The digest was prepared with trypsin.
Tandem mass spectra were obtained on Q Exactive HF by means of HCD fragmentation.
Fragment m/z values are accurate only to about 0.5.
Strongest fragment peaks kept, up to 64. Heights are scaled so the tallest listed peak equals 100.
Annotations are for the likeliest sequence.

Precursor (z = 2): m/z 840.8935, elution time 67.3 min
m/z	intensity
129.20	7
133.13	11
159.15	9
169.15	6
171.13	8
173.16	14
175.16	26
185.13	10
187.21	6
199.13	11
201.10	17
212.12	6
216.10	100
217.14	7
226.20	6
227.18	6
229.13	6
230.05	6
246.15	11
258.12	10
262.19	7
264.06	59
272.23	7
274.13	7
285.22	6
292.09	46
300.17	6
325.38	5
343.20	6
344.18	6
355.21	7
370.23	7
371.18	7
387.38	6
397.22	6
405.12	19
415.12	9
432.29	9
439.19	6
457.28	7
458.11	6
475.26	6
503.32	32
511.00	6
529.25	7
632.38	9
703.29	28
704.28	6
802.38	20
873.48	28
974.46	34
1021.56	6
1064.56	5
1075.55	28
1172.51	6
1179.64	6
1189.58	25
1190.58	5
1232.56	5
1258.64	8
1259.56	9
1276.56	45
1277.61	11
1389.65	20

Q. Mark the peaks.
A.
133.13  a1
159.15  immonium W
175.16  y1
229.13  y2-NH3
246.15  y2
264.06  a2
274.13  b2-H2O
292.09  b2
405.12  b3
415.12  y3-NH3
432.29  y3
503.32  y4
529.25  y10-H2O 2+
632.38  y5
703.29  y6
704.28  y6 isotope
802.38  y7
873.48  y8
974.46  y9
1021.56  a10
1075.55  y10
1172.51  y11-NH3
1189.58  y11
1190.58  y11 isotope
1232.56  b12-NH3
1258.64  y12-H2O
1259.56  y12-NH3
1276.56  y12
1277.61  y12 isotope
1389.65  y13

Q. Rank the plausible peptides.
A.
#1 C(+57.02)MLSNTTAVAEAWAR, 0.99

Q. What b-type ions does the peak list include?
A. b2 and b3.

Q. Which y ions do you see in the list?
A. y1, y2, y3, y4, y5, y6, y7, y8, y9, y10, y11, y12 and y13.

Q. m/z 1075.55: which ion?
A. What appears at m/z 1075.55 is y10, namely the last 10 residues (TTAVAEAWAR), charge 1+.

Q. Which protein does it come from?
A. Tubulin alpha-1C chain (TUBA1C, Q9BQE3), residues 376 to 390.